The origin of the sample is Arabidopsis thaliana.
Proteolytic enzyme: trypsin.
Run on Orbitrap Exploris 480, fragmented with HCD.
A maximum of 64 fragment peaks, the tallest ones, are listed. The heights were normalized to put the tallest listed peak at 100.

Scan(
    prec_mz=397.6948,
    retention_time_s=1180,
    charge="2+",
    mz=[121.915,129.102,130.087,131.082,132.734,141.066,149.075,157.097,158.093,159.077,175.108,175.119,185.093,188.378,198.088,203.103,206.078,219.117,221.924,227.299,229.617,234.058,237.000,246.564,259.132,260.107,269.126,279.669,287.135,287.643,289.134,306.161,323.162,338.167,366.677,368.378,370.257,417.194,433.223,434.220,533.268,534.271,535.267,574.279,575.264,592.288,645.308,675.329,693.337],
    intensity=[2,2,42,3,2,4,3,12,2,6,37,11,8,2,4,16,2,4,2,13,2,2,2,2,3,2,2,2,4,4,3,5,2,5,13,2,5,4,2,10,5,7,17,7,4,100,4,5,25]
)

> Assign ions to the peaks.
  175.119 y(1)
  306.161 y(2)
  434.220 y(3)
  535.267 y(4)
  592.288 y(5)
  693.337 y(6)
  203.103 b(2)
  158.093 y(1)-NH3
  289.134 y(2)-NH3
  417.194 y(3)-NH3
  259.132 y(4)-H2O^2
  574.279 y(5)-H2O
  575.264 y(5)-NH3
  287.643 y(5)-H2O^2
  675.329 y(6)-H2O
  338.167 y(6)-H2O^2
  185.093 b(2)-H2O
  175.108 a(2)
  131.082 TG-CO internal
  141.066 TG-H2O internal
  159.077 TG internal
  260.107 QM internal
  269.126 GTQ-H2O internal
  287.135 GTQ internal

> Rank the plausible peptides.
TTGTQMR
P(correct): 99%
Other candidates: nothing close

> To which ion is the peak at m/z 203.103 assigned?
The peak at m/z 203.103 is the ion b(2), which here means the first 2 residues (TT), charge 1+.

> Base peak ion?
At m/z 592.288 the ion is y(5), which denotes the last 5 residues (GTQMR), charge 1+.

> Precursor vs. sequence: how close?
The error is -0.2 ppm, given a calculated m/z of 397.6949.

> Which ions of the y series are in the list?
y1, y2, y3, y4, y5 and y6.